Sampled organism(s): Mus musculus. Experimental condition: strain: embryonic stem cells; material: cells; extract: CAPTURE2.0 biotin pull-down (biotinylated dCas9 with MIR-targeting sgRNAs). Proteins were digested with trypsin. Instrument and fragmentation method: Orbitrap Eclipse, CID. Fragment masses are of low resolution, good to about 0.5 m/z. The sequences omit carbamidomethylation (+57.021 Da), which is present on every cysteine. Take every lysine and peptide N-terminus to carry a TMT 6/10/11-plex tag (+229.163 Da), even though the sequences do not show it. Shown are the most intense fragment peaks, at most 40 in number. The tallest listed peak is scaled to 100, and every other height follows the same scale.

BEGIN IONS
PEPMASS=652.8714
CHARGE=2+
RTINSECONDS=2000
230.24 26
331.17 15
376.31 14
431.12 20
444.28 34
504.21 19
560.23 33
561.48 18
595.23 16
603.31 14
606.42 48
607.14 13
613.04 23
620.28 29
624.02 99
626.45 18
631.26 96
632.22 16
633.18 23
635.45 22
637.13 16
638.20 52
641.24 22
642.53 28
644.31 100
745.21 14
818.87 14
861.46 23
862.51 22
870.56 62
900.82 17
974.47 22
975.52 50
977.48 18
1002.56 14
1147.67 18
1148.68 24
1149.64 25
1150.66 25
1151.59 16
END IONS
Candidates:
1) VDTVTSGIQR, fairly confident
Cleavages seen: 4 of 9
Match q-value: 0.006
Organism: Mus musculus
Observed mass: 1303.728 Da
Residues whose order the peaks leave open: V1-D2, T3-V4, S6-I8, Q9-R10
Labelled peaks:
- 560.23: y5
- 331.17: y6^2+
- 861.46: y8
- 431.12: y8^2+
- 444.28: b2
- 745.21: b5
- 1002.56: b8
- 626.45: b4-H2O